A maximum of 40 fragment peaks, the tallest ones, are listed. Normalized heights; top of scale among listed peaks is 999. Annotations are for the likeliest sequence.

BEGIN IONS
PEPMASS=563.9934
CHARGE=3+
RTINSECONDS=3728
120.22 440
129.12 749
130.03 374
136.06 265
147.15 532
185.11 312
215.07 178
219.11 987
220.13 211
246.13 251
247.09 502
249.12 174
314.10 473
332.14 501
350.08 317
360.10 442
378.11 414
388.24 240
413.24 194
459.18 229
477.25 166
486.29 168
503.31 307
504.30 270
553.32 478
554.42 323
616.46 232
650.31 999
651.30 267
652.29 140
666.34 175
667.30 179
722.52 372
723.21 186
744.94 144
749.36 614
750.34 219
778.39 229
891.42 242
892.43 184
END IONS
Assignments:
y1: 147.15
y2: 246.13
y5: 553.32
y11(2+): 616.46
y13(2+): 722.52
b2: 247.09
b3: 360.10
b4: 459.18
b13(2+): 723.21
y1-H2O: 129.12
a2: 219.11
a3: 332.14
y6 or b12(2+): 666.34
Peptide call: FVLVGDHQQLPPLVK, probability 99%
Calculated mass: 1688.9614 Da; Precursor error: -1.8 ppm; Backbone bonds with an ion: 6 of 14; Precursor neutral mass: 1688.958 Da

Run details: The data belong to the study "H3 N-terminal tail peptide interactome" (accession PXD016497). Material from Xenopus laevis was analysed. Conditions of this sample: material: egg extract; extract: biotinylated H3.3 N-terminal tail peptide pull-down, streptavidin beads. Digestion protease: trypsin. Precursors were fragmented using HCD; instrument: Orbitrap Fusion. Low-resolution MS/MS; allow 0.5 m/z on fragment masses.